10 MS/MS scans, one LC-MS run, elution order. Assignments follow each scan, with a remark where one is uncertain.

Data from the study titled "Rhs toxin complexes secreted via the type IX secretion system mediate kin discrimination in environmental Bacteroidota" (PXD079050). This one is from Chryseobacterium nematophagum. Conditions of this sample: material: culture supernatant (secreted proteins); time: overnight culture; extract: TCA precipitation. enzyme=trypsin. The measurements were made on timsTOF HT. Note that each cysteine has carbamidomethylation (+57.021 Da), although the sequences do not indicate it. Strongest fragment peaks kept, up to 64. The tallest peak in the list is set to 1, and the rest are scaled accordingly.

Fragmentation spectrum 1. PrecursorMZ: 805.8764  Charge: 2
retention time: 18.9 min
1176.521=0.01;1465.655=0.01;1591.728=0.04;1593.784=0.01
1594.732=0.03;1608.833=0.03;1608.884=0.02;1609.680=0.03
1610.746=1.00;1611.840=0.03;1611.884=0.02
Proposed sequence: LRNQ[Deamidated]TGAGMMDCKK (unlikely); alternatively LRN[Deamidated]QTGAGMMDCKK (unlikely)
Too few site-determining ions to place the modification firmly.
Interpreted peaks under the best match: b(11)+ (1176.521); precursor+ (1610.746)

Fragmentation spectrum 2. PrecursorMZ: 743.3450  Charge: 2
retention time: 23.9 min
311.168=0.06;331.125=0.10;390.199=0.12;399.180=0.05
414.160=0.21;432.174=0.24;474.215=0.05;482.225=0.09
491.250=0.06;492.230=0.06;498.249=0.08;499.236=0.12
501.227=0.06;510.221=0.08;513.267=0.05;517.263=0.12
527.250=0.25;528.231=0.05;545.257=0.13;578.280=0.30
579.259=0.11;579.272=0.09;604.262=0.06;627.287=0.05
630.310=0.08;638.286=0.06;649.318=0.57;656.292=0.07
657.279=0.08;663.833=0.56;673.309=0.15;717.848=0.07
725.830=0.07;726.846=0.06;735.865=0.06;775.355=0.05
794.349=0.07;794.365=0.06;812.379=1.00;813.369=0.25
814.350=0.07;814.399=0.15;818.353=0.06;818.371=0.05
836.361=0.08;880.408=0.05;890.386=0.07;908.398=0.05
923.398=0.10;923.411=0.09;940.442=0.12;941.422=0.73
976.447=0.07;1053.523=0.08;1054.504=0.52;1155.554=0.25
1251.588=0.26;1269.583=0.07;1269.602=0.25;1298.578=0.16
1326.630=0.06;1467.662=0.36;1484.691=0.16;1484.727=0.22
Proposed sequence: SENTLQ[Deamidated]YASTNEK (confident)
Molecular formula: C61H96N16O27
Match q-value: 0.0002
Residues whose order the peaks leave open: S1-E2, N11-K13
Interpreted peaks: y(3)+ (390.199); y(4)+ (491.250); y(5)+ (578.280); y(6)+ (649.318); y(7)+ (812.379); y(8)+ (941.422); y(9)+ (1054.504); y(10)+ (1155.554); y(11)+ (1269.602); b(3)+ (331.125); b(4)+ (432.174); b(5)+ (545.257); b(8)+ (908.398); y(4)-NH3+ (474.215); y(7)-H2O+ (794.365); y(8)-H2O+ (923.411); y(11)-H2O+ (1251.588); b(4)-H2O+ (414.160); b(5)-H2O+ (527.250); b(5)-NH3+ (528.231); b(6)-H2O+ (656.292); b(6)-NH3+ (657.279); b(8)-H2O+ (890.386); a(5)+ (517.263); a(8)+ (880.408)

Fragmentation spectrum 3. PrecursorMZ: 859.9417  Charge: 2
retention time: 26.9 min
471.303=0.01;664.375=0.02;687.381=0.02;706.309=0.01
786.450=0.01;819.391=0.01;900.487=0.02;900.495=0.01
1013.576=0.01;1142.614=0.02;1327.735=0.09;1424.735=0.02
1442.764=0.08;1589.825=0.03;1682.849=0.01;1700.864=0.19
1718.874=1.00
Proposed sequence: EFN[Deamidated]GKELNVSEAKPR (confident)
Molecular formula: C74H119N21O26
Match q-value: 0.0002
Residues whose order the peaks leave open: G4-K5, S10-E11, A12-R15
Interpreted peaks: y(4)+ (471.303); y(6)+ (687.381); y(7)+ (786.450); y(8)+ (900.487); y(9)+ (1013.576); y(10)+ (1142.614); y(12)+ (1327.735); y(12)++ (664.375); y(13)+ (1442.764); y(14)+ (1589.825); b(6)+ (706.309); b(7)+ (819.391); y(13)-H2O+ (1424.735); precursor+ (1718.874)

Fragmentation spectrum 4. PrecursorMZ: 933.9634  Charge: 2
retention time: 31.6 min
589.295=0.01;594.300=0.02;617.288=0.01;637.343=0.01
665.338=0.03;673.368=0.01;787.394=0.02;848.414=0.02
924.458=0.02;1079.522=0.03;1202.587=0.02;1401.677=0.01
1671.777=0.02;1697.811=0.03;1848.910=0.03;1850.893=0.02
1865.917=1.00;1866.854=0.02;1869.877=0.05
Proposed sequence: HAGTVQAPTAEMALQ[Deamidated]NAR (unlikely); alternatively HAGTVQAPTAEMALQN[Deamidated]AR (unlikely)
Too few site-determining ions to place the modification firmly.
Interpreted peaks under the best match: y(6)+ (673.368); y(11)+ (1202.587); y(13)+ (1401.677); b(6)+ (594.300); b(7)+ (665.338); a(7)+ (637.343)

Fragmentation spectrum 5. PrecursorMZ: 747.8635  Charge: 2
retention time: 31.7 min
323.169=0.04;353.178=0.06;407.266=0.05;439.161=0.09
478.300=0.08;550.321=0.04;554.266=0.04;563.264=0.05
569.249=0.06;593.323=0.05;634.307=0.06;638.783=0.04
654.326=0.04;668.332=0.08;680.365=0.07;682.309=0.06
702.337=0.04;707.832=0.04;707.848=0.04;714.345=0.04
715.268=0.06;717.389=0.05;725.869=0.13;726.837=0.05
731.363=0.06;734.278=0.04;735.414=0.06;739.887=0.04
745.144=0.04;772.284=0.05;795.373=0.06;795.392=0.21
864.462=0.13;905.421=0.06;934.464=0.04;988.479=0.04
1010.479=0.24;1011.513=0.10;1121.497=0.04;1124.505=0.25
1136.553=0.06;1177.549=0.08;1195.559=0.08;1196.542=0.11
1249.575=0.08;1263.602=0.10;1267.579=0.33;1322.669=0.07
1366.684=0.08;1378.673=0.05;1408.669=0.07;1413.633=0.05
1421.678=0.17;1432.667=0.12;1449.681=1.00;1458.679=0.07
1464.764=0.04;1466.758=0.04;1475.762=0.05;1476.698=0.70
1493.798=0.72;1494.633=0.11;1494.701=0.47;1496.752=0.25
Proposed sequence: Q[Deamidated]VAANSQDSDALFK (likely); alternatively QVAANSQDSDALFK as its M+1 isotope (unlikely); alternatively QVAAN[Deamidated]SQDSDALFK (unlikely)
Interpreted peaks under the best match: y(3)+ (407.266); y(4)+ (478.300); y(5)+ (593.323); y(6)+ (680.365); y(7)+ (795.392); y(9)+ (1010.479); y(10)+ (1124.505); y(11)+ (1195.559); y(8)-H2O+ (905.421); y(11)-H2O+ (1177.549); y(12)-NH3+ (1249.575); b(4)-H2O+ (353.178); b(6)-H2O+ (554.266); b(7)-H2O+ (682.309); precursor+ (1494.701)

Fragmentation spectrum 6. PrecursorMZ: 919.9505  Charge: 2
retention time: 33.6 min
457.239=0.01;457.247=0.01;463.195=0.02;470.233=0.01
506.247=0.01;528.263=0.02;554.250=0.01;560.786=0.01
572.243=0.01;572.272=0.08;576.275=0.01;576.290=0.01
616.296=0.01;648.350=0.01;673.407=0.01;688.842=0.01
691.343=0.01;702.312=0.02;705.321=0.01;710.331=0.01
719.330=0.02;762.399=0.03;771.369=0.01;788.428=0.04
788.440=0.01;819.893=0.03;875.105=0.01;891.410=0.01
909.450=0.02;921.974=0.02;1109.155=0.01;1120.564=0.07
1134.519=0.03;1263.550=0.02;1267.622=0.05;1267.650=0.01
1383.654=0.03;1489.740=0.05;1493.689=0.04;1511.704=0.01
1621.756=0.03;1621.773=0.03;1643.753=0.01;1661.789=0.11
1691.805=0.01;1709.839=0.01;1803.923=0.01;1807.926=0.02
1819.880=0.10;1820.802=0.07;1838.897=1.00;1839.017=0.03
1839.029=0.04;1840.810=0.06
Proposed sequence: SLQQN[Deamidated]FPNFKQEETK (likely); alternatively SLQQ[Deamidated]NFPNFKQEETK (unlikely)
Too few site-determining ions to place the modification firmly.
Interpreted peaks under the best match: y(4)+ (506.247); y(6)+ (762.399); y(7)+ (909.450); y(9)+ (1120.564); y(9)++ (560.786); y(10)+ (1267.622); y(13)++ (819.893); b(4)+ (457.239); b(5)+ (572.272); b(6)+ (719.330); y(5)-H2O+ (616.296); y(12)-NH3+ (1493.689); y(13)-NH3+ (1621.756); b(5)-H2O+ (554.250); b(6)-NH3+ (702.312); a(6)+ (691.343); precursor+ (1838.897)

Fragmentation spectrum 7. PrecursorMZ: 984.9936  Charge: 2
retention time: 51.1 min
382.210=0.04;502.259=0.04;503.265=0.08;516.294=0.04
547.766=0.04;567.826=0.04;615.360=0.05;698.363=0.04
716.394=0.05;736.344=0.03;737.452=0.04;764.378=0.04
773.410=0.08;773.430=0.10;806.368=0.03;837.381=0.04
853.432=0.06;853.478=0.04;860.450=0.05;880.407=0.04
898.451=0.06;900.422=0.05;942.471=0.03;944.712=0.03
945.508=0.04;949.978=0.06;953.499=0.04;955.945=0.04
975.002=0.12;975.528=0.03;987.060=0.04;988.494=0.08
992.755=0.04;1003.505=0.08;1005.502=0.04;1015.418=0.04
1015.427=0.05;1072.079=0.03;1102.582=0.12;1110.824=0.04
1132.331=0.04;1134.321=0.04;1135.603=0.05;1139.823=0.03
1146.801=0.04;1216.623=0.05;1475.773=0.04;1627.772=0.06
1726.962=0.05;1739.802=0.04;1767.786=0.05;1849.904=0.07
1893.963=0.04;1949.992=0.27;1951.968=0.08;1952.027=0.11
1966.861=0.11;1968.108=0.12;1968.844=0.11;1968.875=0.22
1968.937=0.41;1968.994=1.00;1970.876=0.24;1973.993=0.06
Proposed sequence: QSFFIENLESGTVNINR as its M+1 isotope (possible); alternatively Q[Deamidated]SFFIENLESGTVNINR (unlikely)
The extra dalton could be deamidation or an isotope peak.
Interpreted peaks under the best match: y(4)+ (516.294); y(5)+ (615.360); y(6)+ (716.394); y(7)+ (773.430); y(8)+ (860.450); y(10)+ (1102.582); y(11)+ (1216.623)

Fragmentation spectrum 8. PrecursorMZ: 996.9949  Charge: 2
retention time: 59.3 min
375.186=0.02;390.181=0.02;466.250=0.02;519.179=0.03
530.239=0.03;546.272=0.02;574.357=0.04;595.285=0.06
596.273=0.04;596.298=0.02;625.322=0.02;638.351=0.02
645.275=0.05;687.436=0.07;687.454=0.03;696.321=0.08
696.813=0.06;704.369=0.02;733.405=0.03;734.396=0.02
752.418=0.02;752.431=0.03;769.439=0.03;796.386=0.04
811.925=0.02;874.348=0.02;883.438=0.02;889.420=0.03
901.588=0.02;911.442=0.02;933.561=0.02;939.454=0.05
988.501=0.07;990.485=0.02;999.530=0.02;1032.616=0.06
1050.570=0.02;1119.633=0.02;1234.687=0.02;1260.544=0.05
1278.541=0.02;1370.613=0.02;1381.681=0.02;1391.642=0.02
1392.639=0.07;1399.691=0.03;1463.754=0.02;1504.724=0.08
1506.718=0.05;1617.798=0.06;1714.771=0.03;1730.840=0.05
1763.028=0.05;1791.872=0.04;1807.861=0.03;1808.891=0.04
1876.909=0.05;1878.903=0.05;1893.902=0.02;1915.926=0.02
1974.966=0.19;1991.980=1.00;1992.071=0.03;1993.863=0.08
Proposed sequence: LAEDTDNN[Deamidated]SMTILNSLLK (likely); alternatively LAEDTDN[Deamidated]NSMTILNSLLK (unlikely)
Too few site-determining ions to place the modification firmly.
Interpreted peaks under the best match: y(5)+ (574.357); y(6)+ (687.436); y(8)+ (901.588); y(9)+ (1032.616); y(10)+ (1119.633); y(11)+ (1234.687); y(13)+ (1463.754); y(16)+ (1808.891); b(5)+ (530.239); b(6)+ (645.275); b(8)+ (874.348)

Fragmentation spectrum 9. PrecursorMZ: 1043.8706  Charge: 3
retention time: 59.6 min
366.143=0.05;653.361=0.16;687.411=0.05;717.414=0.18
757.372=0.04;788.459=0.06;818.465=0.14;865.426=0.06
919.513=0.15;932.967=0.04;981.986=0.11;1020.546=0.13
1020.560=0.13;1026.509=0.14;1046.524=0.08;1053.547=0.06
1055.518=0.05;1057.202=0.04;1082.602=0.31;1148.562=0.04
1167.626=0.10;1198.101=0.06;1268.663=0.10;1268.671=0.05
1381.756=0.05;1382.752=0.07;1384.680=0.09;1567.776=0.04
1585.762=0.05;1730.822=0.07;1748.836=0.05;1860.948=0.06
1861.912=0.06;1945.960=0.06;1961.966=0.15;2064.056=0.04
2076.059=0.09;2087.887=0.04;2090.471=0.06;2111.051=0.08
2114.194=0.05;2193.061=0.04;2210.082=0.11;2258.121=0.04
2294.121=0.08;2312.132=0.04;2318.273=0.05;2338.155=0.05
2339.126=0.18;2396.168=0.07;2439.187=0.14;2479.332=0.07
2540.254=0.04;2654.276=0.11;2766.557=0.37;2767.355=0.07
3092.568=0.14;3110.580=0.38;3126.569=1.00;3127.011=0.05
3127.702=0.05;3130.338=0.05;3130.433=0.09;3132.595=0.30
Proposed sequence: SKLDDAQ[Deamidated]IVNAVENSYLTFTTTPTATSLK (possible); alternatively SKLDDAQIVN[Deamidated]AVENSYLTFTTTPTATSLK (unlikely); alternatively SKLDDAQIVNAVEN[Deamidated]SYLTFTTTPTATSLK (unlikely)
Too few site-determining ions to place the modification firmly.
Interpreted peaks under the best match: y(7)+ (717.414); y(8)+ (818.465); y(9)+ (919.513); y(10)+ (1020.560); y(11)+ (1167.626); y(12)+ (1268.671); y(13)+ (1381.756); b(13)+ (1384.680); b(15)+ (1585.762); b(16)+ (1748.836); b(17)+ (1861.912); b(18)++ (981.986); b(19)++ (1055.518); b(21)+ (2312.132); b(15)-H2O+ (1567.776); b(16)-H2O+ (1730.822); b(18)-NH3+ (1945.960); b(19)-H2O++ (1046.524); b(20)-H2O+ (2193.061); b(21)-H2O+ (2294.121); b(22)-NH3+ (2396.168); b(22)-H2O++ (1198.101); y(13)+ isotope (1382.752)

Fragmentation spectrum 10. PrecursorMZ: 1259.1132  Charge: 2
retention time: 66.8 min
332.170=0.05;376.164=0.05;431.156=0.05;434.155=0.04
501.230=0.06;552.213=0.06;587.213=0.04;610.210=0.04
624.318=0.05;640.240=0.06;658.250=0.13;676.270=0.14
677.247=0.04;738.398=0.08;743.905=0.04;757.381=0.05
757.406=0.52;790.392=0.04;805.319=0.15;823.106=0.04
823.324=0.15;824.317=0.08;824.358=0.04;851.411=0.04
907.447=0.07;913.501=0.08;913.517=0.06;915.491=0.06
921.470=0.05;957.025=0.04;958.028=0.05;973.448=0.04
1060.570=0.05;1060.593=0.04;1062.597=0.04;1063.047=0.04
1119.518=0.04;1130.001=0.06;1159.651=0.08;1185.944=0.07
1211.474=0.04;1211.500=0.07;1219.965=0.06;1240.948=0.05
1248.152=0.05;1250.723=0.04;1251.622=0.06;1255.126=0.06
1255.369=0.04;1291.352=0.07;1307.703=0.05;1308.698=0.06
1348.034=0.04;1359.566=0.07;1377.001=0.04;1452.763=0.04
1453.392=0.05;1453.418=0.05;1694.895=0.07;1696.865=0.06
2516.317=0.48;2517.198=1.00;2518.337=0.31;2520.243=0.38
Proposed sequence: SWEN[Deamidated]SAFPYQFVFGVPADDVIK (likely)
Interpreted peaks: y(7)+ (757.406); y(9)+ (913.501); y(10)+ (1060.570); y(11)+ (1159.651); y(15)+ (1694.895); y(16)++ (921.470); b(6)+ (676.270); b(7)+ (823.324); b(10)+ (1211.500); b(5)-H2O+ (587.213); b(6)-H2O+ (658.250); b(7)-H2O+ (805.319); precursor+ (2517.198); internal WEN[Deamidated] (431.156)